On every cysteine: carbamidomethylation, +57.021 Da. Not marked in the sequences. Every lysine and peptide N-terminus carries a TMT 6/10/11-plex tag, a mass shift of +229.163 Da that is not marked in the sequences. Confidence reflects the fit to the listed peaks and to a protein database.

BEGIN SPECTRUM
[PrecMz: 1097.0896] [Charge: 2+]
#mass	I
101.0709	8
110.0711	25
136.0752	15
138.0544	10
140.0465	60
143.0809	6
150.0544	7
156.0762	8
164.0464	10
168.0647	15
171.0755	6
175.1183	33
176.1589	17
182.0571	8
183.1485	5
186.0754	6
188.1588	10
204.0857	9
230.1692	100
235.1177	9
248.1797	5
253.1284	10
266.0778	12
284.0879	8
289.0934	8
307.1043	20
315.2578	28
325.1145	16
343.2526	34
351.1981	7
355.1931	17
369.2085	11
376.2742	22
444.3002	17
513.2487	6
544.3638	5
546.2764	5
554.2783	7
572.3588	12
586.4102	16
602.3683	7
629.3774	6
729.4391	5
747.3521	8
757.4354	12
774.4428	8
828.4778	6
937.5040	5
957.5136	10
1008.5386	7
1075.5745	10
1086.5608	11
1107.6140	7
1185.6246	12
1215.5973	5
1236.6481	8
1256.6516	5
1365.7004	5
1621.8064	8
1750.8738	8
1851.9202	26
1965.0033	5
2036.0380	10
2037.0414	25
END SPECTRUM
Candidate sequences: {"ITQGQAEEVAYGSQITLR": 0.99}
Calculated monoisotopic mass: 2192.1640 Da | Precursor mass error: +0.3 ppm | Matched intensity: 43% | Bond coverage: 12 of 17 | Observed mass: 2192.165 Da
Assigned peaks:
m/z 101.0709: immonium Q
m/z 136.0752: immonium Y
m/z 175.1183: y1
m/z 230.1692: cleaved tag
m/z 315.2578: a1
m/z 343.2526: b1
m/z 444.3002: b2
m/z 544.3638: a3
m/z 572.3588: b3
m/z 629.3774: b4
m/z 729.4391: a5
m/z 757.4354: b5
m/z 774.4428: y7
m/z 828.4778: b6
m/z 937.5040: y8
m/z 957.5136: b7
m/z 1008.5386: y9
m/z 1086.5608: b8
m/z 1107.6140: y10
m/z 1185.6246: b9
m/z 1236.6481: y11
m/z 1256.6516: b10
m/z 1365.7004: y12
m/z 1621.8064: y15

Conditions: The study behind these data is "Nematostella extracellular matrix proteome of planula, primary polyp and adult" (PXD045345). Species sampled: Nematostella vectensis. Sample details: material: decellularized mesoglea (extracellular matrix). enzyme=trypsin. Note that the instrument was Q Exactive.